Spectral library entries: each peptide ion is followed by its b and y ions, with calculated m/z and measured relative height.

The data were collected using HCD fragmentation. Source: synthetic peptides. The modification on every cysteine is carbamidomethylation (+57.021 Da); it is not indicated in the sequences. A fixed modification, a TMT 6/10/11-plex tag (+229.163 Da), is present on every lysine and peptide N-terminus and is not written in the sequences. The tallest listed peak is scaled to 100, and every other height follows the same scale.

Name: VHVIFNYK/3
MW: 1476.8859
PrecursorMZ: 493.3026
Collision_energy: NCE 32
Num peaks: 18
233.652 21 b2^2
270.173 2 y2^2
283.187 45 b3^2
329.239 9 b1
339.729 23 b4^2
376.276 34 y1
413.263 6 b5^2
466.298 100 b2
470.284 5 b6^2
539.339 41 y2
551.816 1 b7^2
565.366 76 b3
653.382 48 y3
678.450 19 b4
800.450 56 y4
825.518 3 b5
913.534 6 y5
939.561 2 b6

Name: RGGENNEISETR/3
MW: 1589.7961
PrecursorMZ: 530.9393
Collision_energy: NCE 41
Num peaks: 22
175.119 53 y1
193.639 3 b1^2
250.661 2 b3^2
276.167 100 y2
315.182 21 b4^2
372.204 20 b5^2
386.271 3 b1
405.209 8 y3
429.225 39 b6^2
492.241 88 y4
493.746 90 b7^2
550.288 12 b8^2
593.804 14 b9^2
605.325 44 y5
629.357 9 b4
658.326 10 b10^2
734.368 18 y6
743.400 7 b5
848.411 7 y7
857.443 9 b6
962.454 4 y8
986.485 17 b7

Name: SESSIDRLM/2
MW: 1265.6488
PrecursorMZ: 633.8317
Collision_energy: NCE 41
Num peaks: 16
150.058 12 y1
263.142 8 y2
317.202 21 b1
419.243 84 y3
446.245 29 b2
502.764 35 b7^2
533.277 30 b3
534.270 10 y4
559.306 8 b8^2
620.309 100 b4
647.354 7 y5
733.393 38 b5
734.387 14 y6
821.419 40 y7
848.420 92 b6
950.461 13 y8

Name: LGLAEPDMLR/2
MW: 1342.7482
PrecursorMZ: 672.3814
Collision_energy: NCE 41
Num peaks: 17
175.119 86 y1
288.203 10 y2
343.254 32 b1
400.276 37 b2
419.243 100 y3
513.360 41 b3
534.270 3 y4
584.397 44 b4
631.323 62 y5
713.440 57 b5
760.366 4 y6
810.492 2 b6
831.403 9 y7
925.519 52 b7
944.487 5 y8
1001.508 24 y9
1056.560 5 b8

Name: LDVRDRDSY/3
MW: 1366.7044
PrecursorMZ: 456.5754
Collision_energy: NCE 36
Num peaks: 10
182.081 6 y1
269.113 2 y2
343.254 11 b1
406.188 1 y6^2
414.742 2 b5^2
455.723 65 y7^2
458.281 100 b2
540.241 4 y4
557.350 1 b3
655.268 7 y5

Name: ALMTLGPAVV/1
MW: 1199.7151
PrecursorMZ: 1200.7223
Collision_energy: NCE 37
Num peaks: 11
217.155 3 y2
301.207 79 b1
385.245 3 y4
414.291 98 b2
545.332 99 b3
646.380 100 b4
759.464 26 b5
816.485 32 b6
913.538 2 b7
984.575 7 b8
1083.643 1 b9